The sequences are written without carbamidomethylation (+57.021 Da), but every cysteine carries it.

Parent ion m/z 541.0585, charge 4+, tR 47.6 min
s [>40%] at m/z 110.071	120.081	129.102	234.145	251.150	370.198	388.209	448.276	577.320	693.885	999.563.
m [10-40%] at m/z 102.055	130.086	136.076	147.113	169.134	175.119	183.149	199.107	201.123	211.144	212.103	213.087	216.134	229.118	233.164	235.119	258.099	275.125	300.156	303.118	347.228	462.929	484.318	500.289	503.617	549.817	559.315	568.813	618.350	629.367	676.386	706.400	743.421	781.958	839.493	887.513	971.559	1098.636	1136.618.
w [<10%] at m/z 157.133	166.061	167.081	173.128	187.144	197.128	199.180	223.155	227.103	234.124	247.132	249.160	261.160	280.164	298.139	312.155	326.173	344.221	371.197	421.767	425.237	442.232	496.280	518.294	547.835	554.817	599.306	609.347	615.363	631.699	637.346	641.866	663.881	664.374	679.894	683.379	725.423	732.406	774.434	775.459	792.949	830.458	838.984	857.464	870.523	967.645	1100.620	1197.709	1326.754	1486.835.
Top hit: LHHPNIIRLYEVVETLSK
ID confidence: 0.99
PTMs: none; Chemical formula: C99H161N27O27; Explained intensity: 60%
Ions assigned: 147.113 y1, 234.145 y2, 347.228 y3, 448.276 y4, 577.320 y5, 676.386 y6, 775.459 y7, 725.423 y12++, 781.958 y13++, 838.984 y14++, 887.513 y15++, 683.379 y17+++, 251.150 b2, 388.209 b3, 599.306 b5, 300.156 b5++, 547.835 b9++, 629.367 b10++, 693.885 b11++, 462.929 b11+++, 743.421 b12++, 792.949 b13++, 857.464 b14++, 129.102 y1-H2O, 130.086 y1-NH3, 216.134 y2-H2O, 559.315 y5-H2O, 830.458 y14-NH3++, 370.198 b3-H2O, 223.155 a2, 173.128 internal-LS-CO, 201.123 internal-LS, 212.103 internal-PN, 229.118 internal-EV, 235.119 internal-HP, 247.132 internal-HH-CO, 275.125 internal-HH, 102.055 imm. E, 110.071 imm. H, 136.076 imm. Y

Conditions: Experimental condition: run type: standard. Peptides were fragmented with HCD. No biological sample was used; the peptides were synthesised.